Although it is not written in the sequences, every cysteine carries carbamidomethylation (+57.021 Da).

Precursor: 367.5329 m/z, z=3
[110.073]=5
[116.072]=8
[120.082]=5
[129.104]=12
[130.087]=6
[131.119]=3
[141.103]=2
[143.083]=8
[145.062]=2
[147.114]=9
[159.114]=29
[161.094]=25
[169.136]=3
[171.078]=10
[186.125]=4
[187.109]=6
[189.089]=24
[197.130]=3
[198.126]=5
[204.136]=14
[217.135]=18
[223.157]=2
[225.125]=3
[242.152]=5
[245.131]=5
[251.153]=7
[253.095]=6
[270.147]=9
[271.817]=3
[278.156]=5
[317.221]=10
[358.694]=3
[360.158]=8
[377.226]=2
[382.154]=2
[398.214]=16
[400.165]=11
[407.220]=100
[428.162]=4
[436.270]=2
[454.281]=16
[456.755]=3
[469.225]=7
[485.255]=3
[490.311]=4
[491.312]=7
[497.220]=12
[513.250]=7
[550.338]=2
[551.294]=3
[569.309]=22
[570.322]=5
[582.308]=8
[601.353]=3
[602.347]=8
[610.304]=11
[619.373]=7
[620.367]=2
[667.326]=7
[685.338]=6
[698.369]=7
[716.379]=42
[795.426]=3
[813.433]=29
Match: TSVPFDHLGK 0.99
Elemental formula: C50H77N13O15; Monoisotopic mass: 1099.5662 Da; Precursor mass error: +9.7 ppm; Taxon: Homo sapiens; Precursor neutral mass: 1099.577 Da
Peak identities: 147.114 y1, 204.136 y2, 317.221 y3, 159.114 y3 2+, 454.281 y4, 569.309 y5, 716.379 y6, 358.694 y6 2+, 813.433 y7, 407.220 y7 2+, 271.817 y7 3+, 456.755 y8 2+, 189.089 b2, 129.104 y1-H2O, 130.087 y1-NH3, 186.125 y2-H2O, 187.109 y2-NH3, 436.270 y4-H2O, 551.294 y5-H2O, 698.369 y6-H2O, 795.426 y7-H2O, 398.214 y7-H2O 2+, 171.078 b2-H2O, 270.147 b3-H2O, 161.094 a2, 169.136 internal VP-CO, 197.130 internal VP, 217.135 internal PF-CO, 223.157 internal HL-CO, 245.131 internal PF, 251.153 internal HL, 253.095 internal DH, 360.158 internal PFD, 400.165 internal FDH, 497.220 internal PFDH, 513.250 internal FDHL, 610.304 internal PFDHL, 667.326 internal PFDHLG, 110.073 immonium H, 120.082 immonium F

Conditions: Species sampled: Homo sapiens. Fragment ions were generated by HCD.